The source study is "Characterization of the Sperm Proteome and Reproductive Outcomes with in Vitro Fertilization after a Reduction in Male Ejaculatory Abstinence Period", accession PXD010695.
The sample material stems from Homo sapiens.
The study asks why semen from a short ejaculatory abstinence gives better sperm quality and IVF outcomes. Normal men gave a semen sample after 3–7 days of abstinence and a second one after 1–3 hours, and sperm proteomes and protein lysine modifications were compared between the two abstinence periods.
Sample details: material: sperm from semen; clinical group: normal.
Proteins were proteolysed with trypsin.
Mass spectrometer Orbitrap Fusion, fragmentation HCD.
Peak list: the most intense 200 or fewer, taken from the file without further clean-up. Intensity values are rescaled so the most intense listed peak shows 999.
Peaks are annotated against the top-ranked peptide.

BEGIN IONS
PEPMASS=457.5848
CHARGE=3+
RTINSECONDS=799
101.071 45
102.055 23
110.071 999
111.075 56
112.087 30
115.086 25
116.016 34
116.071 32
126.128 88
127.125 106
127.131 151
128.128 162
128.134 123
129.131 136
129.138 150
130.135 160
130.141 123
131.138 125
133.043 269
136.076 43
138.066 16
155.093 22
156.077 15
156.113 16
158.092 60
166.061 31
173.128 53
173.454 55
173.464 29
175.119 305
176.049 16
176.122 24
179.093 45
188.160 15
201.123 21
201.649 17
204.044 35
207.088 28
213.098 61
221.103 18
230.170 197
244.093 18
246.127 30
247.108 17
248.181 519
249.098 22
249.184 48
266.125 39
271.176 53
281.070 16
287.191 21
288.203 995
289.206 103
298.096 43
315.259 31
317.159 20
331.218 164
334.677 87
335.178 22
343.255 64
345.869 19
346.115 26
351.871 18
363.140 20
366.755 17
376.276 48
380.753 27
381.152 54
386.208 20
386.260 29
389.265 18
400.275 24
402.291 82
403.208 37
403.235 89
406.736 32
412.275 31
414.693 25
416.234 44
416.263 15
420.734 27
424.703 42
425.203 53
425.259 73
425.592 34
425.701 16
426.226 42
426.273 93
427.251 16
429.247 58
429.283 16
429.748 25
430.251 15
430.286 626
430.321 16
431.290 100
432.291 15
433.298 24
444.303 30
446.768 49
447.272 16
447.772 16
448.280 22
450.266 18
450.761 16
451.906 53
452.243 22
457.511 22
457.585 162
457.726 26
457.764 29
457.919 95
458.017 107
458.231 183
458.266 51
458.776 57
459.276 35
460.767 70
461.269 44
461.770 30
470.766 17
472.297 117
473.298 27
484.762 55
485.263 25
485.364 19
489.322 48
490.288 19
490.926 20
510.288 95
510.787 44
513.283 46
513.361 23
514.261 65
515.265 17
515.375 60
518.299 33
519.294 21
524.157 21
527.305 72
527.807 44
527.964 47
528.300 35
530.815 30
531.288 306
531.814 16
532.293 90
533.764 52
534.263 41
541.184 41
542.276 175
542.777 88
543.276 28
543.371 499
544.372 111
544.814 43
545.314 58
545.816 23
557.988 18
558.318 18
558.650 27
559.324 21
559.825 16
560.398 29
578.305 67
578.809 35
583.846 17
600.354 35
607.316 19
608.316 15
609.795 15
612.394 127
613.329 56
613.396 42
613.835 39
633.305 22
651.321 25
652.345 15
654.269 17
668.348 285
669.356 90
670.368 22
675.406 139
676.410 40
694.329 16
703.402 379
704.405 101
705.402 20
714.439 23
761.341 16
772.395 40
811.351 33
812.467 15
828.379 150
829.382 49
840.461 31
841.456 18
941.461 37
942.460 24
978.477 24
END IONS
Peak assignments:
y1	175.119
y2	288.203
y4	531.288
y5	668.348
y5^2+	334.677
y6	828.379
y6^2+	414.693
y7	941.461
b1	331.218
b2	430.286
b3	543.371
b4	703.402
b5	840.461
b5^2+	420.734
b6^2+	484.762
b7^2+	542.276
y1-NH3	158.092
y2-NH3	271.176
y3-NH3	386.208
y4-H2O	513.283
y4-NH3	514.261
y5-NH3	651.321
y6-NH3	811.351
b2-H2O	412.275
b7-NH3^2+	533.764
a2	402.291
a3	515.375
a4	675.406
a5	812.467
precursor-NH3^3+	451.906
precursor^3+	457.585
internal QD	244.093
internal HQ	266.125
internal C(cam)H	298.096
internal HQD	381.152
internal C(cam)HQD	541.184
immonium Q	101.071
immonium H	110.071
immonium R-NH3	112.087
immonium C(cam)	133.043
whole tag	230.170
reporter	126.128
reporter	127.125
reporter	127.131
reporter	128.128
reporter	128.134
reporter	129.131
reporter	129.138
reporter	130.135
reporter	130.141
reporter	131.138
immonium H isotope	111.075
y1 isotope	176.122
y2 isotope	289.206
y5^2+ isotope	335.178
b2 isotope	431.290
b2 2nd isotope	432.291
precursor-NH3^3+ isotope	452.243
precursor^3+ isotope	457.919
b6^2+ isotope	485.263
y4-NH3 isotope	515.265
y4 isotope	532.293
b7-NH3^2+ isotope	534.263
b7^2+ isotope	542.777
b7^2+ 2nd isotope	543.276
b3 isotope	544.372
y5 isotope	669.356
a4 isotope	676.410
b4 isotope	704.405
b4 2nd isotope	705.402
y6 isotope	829.382
y7 isotope	942.460
Best match: (tmt)-TVIC(cam)HQDIR
Reliability: 99%
PTMs: a TMT 6/10/11-plex tag on the N-terminus and carbamidomethylation on C4
Formula: C55[13C]4H100N17[15N]O17S
Mass error: -1.0 ppm
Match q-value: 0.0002
Protein: R3H and coiled-coil domain-containing protein 1 (R3HCC1, Q9Y3T6)
Position in protein: 75-83